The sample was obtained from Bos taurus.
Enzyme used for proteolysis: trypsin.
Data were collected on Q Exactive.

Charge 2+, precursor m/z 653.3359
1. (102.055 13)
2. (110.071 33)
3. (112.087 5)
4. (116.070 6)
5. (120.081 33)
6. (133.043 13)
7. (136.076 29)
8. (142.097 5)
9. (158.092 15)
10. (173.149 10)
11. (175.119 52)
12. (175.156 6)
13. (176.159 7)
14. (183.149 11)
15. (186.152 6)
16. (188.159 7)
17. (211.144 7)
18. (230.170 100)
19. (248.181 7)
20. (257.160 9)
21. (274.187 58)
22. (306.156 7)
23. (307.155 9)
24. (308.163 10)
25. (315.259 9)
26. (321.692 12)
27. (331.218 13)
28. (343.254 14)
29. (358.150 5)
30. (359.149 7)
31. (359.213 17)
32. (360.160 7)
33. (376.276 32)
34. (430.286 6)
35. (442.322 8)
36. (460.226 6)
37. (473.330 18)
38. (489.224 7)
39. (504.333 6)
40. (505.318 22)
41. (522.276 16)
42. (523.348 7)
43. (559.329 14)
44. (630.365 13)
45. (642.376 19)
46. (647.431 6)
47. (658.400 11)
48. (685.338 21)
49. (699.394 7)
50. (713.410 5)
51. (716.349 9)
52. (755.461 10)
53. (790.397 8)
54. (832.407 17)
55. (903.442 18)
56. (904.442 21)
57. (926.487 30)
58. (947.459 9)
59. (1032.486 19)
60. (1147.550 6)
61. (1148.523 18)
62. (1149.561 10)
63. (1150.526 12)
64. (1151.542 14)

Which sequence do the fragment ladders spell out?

The precursor at m/z 653.3359, charge 2+, has a neutral mass of 1304.657 Da.

y ions: C-terminus first, starting mass water plus a proton (19.018):
y1 175.119: +156.101 = R
y2 274.187: +99.068 = V
y(n) 947.459: +673.272 = an open gap
Subtract the last y ion from the whole peptide (MH+): 358.21 = E with the terminal +229.16

b series, reading in from the N-terminus, initial value a proton (1.007):
b1 359.213: +358.206 = E with the terminal +229.16
b2 522.276: +163.063 = Y
b3 685.338: +163.062 = Y
b4 832.407: +147.069 = F
b5 903.442: +71.035 = A
b6 1032.486: +129.044 = E
Subtracting water and the last b ion from MH+: 255.17 = possibly R + V

Answer: the peptide is (tmt)-EYYFAEVR, with calculated mass 1304.660 Da.

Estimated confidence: secure, 99%
Ions assigned:
102.055: imm(E)
112.087: imm(R-NH3)
120.081: imm(F)
136.076: imm(Y)
158.092: y1-NH3+
175.119: y1+
230.170: whole tag
257.160: y2-NH3+
274.187: y2+
331.218: a1+
359.213: b1+
522.276: b2+
685.338: b3+
832.407: b4+
903.442: b5+
947.459: y7+
1032.486: b6+